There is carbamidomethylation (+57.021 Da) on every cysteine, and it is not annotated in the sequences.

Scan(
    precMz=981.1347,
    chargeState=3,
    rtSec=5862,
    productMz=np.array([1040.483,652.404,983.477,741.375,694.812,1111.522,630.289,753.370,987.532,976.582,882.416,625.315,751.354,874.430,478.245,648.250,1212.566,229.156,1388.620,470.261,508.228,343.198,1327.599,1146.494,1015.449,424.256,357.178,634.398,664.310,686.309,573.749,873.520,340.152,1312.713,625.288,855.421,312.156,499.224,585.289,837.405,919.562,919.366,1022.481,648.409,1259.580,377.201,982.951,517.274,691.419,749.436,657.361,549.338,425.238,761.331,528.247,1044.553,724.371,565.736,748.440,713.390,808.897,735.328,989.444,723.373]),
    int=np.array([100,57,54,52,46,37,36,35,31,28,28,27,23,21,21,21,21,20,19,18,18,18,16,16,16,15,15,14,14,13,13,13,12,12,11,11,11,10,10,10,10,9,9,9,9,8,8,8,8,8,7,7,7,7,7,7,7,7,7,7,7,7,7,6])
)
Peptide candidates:
1. QVEIDGVNCMLEILDTAGTEQFTAMR, high
Explained intensity: 44% | Measured neutral mass: 2940.382 Da | Residues whose order the peaks leave open: Q1-E3, G6-V7, G18-T19, A24-R26
Explained peaks:
340.152,b3-NH3
357.178,b3
377.201,y3
470.261,b4
478.245,y4
585.289,b5
625.288,b6-NH3
625.315,y5
723.373,b7-H2O
741.375,b7
753.370,y6
837.405,b8-H2O
855.421,b8
882.416,y7
1015.449,b9
1022.481,y9-H2O
1040.483,y9
1111.522,y10
1146.494,b10
1212.566,y11
1259.580,b11
1327.599,y12
1388.620,b12

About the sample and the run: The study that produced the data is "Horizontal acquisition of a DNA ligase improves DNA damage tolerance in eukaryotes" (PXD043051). The sample was obtained from Adineta vaga. Conditions of this sample: material: whole animal soluble protein extract. The digesting enzyme was trypsin. Measured on timsTOF Pro.